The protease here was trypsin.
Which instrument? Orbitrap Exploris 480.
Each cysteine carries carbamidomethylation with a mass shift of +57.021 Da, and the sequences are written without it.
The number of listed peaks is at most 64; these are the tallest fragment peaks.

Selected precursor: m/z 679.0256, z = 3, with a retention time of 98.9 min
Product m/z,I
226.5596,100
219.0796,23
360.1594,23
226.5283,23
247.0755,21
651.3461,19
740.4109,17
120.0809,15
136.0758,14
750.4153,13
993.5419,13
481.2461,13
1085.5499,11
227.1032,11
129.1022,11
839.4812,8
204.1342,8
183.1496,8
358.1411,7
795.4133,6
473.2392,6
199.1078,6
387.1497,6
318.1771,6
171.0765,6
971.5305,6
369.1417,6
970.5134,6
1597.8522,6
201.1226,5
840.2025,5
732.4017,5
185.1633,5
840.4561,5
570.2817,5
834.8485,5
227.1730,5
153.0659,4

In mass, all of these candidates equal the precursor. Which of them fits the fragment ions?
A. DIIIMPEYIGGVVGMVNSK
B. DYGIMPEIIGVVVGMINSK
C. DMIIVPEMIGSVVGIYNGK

Answer: C

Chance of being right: 0.99
Interpreted peaks: y1-H2O (129.1022); imm. Y (136.0758); y2 (204.1342); a2 (219.0796); b2 (247.0755); y3 (318.1771); int PEM (358.1411); b3 (360.1594); b4 (473.2392); y4 (481.2461); y6 (651.3461); y7 (750.4153); y10 (993.5419)